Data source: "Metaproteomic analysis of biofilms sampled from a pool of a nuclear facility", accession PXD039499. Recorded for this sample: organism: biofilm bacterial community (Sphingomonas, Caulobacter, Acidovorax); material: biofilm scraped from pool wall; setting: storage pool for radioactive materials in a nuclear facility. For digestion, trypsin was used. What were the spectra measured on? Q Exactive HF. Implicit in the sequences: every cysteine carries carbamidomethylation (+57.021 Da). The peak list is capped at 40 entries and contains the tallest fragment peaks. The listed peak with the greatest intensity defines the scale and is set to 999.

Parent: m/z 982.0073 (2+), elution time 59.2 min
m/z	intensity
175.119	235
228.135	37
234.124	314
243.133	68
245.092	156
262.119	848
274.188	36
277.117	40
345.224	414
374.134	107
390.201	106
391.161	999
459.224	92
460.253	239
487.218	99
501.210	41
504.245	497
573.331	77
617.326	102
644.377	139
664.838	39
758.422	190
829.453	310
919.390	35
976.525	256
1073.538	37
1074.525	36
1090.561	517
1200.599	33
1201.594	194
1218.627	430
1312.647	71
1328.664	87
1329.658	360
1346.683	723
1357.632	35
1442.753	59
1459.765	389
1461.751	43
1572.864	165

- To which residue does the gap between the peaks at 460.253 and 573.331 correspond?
  The spacing comes out at 113.078. That corresponds to leucine or isoleucine (L/I), residue mass 113.084.

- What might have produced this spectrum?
  #1 NFELIQQNFANAIDAVR (high, 99%)

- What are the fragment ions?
  175.119 y1, 234.124 a2, 243.133 int. EL, 245.092 b2-17, 262.119 b2, 274.188 y2, 277.117 int. FE, 345.224 y3, 374.134 b3-17, 390.201 int. FEL, 391.161 b3, 460.253 y4, 487.218 b4-17, 504.245 b4, 573.331 y5, 617.326 b5, 644.377 y6, 664.838 y12-18^2, 758.422 y7, 829.453 y8, 976.525 y9, 1073.538 y10-17, 1090.561 y10, 1200.599 y11-18, 1201.594 y11-17, 1218.627 y11, 1328.664 y12-18, 1329.658 y12-17, 1346.683 y12, 1442.753 y13-17, 1459.765 y13, 1572.864 y14

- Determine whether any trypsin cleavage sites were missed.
  None present.

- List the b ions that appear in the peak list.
  b2, b3, b4 and b5.